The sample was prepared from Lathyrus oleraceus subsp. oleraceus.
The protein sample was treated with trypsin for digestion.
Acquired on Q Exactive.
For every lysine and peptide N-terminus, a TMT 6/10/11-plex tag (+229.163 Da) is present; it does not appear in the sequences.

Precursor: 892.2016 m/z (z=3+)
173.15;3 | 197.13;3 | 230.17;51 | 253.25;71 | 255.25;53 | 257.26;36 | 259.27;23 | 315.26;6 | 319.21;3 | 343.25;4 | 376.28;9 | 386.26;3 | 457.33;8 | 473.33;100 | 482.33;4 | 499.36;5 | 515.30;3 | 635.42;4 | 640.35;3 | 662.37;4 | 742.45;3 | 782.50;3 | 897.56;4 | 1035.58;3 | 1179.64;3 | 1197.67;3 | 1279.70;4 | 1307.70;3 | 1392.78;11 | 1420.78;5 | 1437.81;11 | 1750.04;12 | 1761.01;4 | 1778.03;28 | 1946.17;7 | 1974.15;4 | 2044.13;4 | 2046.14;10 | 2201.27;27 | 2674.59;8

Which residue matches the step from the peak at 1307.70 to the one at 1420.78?
The distance between the peaks is 113.08, which fits the residue mass of leucine or isoleucine (L/I), 113.08.

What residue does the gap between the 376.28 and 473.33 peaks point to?
gap=97.05; residue=proline (P); residue mass=97.05

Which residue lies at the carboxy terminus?
Lysine, written K.

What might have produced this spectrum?
LRPYFESGQLKPVLDPK, 99%

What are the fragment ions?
{"y(2)": 473.33, "whole tag": 230.17, "b(11)": 1778.03, "a(11)": 1750.04, "a(10)": 1392.78, "y(1)": 376.28, "prec": 2674.59, "a(13)": 1946.17, "a(1)": 315.26, "b(10)": 1420.78, "b(2)": 499.36, "b(13)": 1974.15, "b(11)-NH3": 1761.01, "y(6)": 897.56, "a(9)": 1279.70, "b(1)": 343.25, "b(2)-NH3": 482.33, "b(6)": 1035.58, "b(8)": 1179.64, "b(4)-NH3": 742.45, "b(9)": 1307.70, "y(5)-H2O": 782.50}

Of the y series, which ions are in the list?
y1, y2 and y6.

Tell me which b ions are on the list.
b1, b2, b6, b8, b9, b10, b11 and b13.

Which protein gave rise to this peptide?
Enoyl reductase (ER) domain-containing protein (KIW84_012628, A0A9D5BI80, Pisum sativum), residues 282 to 298.